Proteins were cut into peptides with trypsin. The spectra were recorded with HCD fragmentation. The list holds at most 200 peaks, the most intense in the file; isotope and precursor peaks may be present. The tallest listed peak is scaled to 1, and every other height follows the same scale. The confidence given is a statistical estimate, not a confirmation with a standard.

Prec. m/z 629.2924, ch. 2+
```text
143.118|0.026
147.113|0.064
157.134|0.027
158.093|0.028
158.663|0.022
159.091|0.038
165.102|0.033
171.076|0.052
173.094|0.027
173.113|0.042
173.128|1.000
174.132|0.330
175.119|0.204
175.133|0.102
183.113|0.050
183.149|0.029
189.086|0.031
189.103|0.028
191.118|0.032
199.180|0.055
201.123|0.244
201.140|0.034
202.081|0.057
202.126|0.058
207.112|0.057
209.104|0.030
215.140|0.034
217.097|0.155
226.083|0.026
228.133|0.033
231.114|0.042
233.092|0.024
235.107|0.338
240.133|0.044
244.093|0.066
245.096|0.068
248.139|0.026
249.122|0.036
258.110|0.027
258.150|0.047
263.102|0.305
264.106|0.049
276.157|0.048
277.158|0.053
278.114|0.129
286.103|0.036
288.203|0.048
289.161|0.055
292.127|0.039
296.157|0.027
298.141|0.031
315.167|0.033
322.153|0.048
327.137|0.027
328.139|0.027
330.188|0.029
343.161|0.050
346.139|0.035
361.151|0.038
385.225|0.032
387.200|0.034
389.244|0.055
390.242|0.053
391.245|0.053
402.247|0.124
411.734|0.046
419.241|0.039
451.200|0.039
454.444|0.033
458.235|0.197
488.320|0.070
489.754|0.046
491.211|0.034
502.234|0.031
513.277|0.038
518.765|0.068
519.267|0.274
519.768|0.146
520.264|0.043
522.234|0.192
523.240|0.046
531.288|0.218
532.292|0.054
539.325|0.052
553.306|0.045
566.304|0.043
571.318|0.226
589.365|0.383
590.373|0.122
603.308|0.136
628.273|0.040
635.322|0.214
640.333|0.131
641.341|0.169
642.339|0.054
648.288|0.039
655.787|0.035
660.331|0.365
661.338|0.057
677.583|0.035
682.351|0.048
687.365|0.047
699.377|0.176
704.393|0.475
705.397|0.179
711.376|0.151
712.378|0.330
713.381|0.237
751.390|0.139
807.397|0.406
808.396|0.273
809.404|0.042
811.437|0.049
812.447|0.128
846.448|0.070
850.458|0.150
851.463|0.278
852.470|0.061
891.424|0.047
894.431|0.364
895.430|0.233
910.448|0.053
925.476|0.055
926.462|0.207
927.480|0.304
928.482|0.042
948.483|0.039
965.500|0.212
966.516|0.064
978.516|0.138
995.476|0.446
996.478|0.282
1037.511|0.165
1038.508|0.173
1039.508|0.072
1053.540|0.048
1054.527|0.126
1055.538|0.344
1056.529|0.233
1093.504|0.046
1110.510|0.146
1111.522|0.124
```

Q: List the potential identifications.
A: FDTSFEELNR (99%)

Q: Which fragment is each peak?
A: [(158.093, "y1-NH3"), (175.119, "y1"), (235.107, "a2"), (263.102, "b2"), (264.106, "b2 M+1"), (289.161, "y2"), (322.153, "y5-NH3^2"), (346.139, "b3-H2O"), (402.247, "y3"), (513.277, "y4-H2O"), (531.288, "y4"), (532.292, "y4 M+1"), (660.331, "y5"), (661.338, "y5 M+1"), (807.397, "y6"), (808.396, "y6 M+1"), (809.404, "y6 M+2"), (894.431, "y7"), (895.430, "y7 M+1"), (995.476, "y8"), (996.478, "y8 M+1"), (1110.510, "y9"), (1111.522, "y9 M+1")]